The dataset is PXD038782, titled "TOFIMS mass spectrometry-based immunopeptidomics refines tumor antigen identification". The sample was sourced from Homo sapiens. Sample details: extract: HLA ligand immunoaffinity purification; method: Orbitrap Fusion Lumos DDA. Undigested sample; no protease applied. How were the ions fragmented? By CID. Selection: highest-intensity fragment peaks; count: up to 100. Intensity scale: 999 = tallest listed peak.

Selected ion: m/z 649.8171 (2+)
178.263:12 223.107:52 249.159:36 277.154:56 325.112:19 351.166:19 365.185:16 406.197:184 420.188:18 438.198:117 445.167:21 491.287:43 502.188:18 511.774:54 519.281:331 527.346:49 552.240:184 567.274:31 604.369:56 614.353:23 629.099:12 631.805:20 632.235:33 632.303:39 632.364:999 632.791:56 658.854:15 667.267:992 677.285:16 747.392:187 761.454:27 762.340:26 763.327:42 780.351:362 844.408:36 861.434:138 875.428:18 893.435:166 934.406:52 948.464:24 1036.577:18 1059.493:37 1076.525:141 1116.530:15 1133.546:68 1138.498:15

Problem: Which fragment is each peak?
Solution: 223.107 is y2, 249.159 is a2, 277.154 is b2, 351.166 is y3, 406.197 is b3, 420.188 is y4-H2O, 438.198 is y4, 445.167 is int. DNSQ, 491.287 is a4, 519.281 is b4, 552.240 is y5, 604.369 is a5, 614.353 is b5-H2O, 632.364 is b5, 667.267 is y6, 747.392 is b6, 762.340 is y7-H2O, 763.327 is y7-NH3, 780.351 is y7, 844.408 is b7-NH3, 861.434 is b7, 875.428 is y8-H2O, 893.435 is y8, 948.464 is b8, 1059.493 is b9-NH3, 1076.525 is b9, 1133.546 is b10

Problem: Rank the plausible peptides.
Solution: IYEIIDNSQGF
Chance of being right: 0.99
Other possibilities: n/a

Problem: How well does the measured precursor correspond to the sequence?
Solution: The mass error is +0.5 ppm, as the calculated m/z is 649.8168.

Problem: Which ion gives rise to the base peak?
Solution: That's b5 at m/z 632.364, in other words the first 5 residues (IYEII), charge 1+.